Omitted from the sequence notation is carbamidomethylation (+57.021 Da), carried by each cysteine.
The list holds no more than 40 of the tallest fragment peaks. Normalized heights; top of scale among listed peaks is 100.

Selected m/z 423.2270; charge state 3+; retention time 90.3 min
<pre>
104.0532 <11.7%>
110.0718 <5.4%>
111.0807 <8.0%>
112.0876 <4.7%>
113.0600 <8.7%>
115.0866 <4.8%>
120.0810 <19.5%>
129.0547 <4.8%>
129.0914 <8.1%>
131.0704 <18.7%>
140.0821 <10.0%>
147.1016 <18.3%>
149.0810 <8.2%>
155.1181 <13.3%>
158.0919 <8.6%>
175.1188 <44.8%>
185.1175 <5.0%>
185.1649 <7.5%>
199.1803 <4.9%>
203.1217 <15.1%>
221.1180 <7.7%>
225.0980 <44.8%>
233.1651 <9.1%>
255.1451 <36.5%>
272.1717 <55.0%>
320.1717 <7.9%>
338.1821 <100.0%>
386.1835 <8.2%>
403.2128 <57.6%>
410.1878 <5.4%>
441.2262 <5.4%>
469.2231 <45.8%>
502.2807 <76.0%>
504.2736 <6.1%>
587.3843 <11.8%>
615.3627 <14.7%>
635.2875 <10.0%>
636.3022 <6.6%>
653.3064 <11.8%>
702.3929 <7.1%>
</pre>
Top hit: SHLMPSLVMPR - 0.99
PTMs: none; Chemical formula: C55H94N16O14S2; Monoisotopic mass: 1266.6577 Da; Precursor error: +1.2 ppm; Cleavages seen: 9 of 10; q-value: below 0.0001; Protein match: EF-hand domain-containing protein (CHLRE_16g652400v5, A0A2K3CSY2); Taxon: Chlamydomonas reinhardtii
Ions assigned:
ion	m/z
b3	338.18
y4	502.28
y3	403.21
y2	272.17
b4	469.22
b2	225.10
y1	175.12
y2-NH3	255.15
y5	615.36
b6	653.31
imm. M	104.05
y1-NH3	158.09
y3-NH3	386.18
b3-H2O	320.17
y6	702.39
imm. H	110.07
a4	441.23
imm. R-NH3	112.09

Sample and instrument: This sample is of Chlamydomonas reinhardtii origin. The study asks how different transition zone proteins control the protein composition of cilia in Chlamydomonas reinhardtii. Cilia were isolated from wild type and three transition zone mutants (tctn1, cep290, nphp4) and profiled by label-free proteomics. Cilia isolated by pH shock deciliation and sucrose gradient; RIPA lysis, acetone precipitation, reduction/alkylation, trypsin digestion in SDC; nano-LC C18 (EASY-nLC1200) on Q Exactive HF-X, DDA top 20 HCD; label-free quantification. Sample conditions: strain: 21gr (CC-1690, mt+); genotype: wild type; material: cilia. The peptides result from digestion with trypsin. Fragmentation type: HCD.